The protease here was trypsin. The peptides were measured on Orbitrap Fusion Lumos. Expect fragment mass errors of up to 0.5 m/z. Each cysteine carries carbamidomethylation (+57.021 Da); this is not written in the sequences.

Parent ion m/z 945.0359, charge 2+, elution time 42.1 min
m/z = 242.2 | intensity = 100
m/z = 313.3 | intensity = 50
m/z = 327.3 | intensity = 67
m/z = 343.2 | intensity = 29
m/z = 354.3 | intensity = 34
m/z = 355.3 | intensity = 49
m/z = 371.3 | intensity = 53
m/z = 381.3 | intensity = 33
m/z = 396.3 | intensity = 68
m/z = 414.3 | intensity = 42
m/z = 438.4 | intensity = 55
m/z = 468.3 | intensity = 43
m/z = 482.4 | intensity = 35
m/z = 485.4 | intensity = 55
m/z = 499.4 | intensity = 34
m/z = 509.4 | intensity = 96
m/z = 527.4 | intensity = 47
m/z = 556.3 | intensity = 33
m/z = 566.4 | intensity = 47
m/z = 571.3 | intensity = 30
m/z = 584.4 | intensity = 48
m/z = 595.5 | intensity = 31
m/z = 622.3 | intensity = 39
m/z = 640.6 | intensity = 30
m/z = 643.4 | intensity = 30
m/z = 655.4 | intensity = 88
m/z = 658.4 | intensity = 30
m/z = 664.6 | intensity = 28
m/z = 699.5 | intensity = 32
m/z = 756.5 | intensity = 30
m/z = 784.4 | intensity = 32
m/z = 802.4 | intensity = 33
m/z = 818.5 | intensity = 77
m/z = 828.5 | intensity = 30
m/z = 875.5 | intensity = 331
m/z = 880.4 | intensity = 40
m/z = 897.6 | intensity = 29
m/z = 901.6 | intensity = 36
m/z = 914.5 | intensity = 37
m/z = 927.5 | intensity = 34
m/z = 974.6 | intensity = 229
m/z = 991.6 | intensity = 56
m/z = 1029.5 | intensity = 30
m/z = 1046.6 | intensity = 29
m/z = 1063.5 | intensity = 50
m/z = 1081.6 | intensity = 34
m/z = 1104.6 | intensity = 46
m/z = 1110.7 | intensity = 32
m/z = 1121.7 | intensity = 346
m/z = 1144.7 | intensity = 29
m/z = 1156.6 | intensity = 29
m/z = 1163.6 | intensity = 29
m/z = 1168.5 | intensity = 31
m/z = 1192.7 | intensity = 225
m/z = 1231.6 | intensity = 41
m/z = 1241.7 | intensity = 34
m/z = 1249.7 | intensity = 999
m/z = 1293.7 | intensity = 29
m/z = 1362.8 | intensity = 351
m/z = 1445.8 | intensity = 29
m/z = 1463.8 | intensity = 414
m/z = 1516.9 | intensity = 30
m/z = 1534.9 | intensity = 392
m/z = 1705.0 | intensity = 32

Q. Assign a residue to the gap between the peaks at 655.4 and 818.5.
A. The separation is 163.1, consistent with tyrosine (Y) at residue mass 163.1.

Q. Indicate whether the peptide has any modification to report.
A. No, none to report.

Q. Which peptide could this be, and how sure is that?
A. IAGIATLGAFVGYAVNPVR - confident

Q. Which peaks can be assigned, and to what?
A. 371.3 [y3 +PVR], 485.4 [y4 +N], 584.4 [y5 +V], 655.4 [y6 +A], 818.5 [y7 +Y], 875.5 [y8 +G], 974.6 [y9 +V], 1121.7 [y10 +F], 1192.7 [y11 +A], 1249.7 [y12 +G], 1362.8 [y13 +L], 1463.8 [y14 +T], 1534.9 [y15 +A], 1705.0 [y17 +GI], 242.2 [b3 +IAG], 355.3 [b4 +I], 527.4 [b6 +AT], 354.3 [y3-NH3], 468.3 [y4-NH3], 566.4 [y5-H2O], 1104.6 [y10-NH3], 1445.8 [y14-H2O], 1516.9 [y15-H2O], 509.4 [b6-H2O], 897.6 [b10-H2O], 327.3 [a4], 499.4 [a6]

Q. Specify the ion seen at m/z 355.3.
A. For m/z 355.3, the assignment is b4: the first 4 residues (IAGI), charge 1+.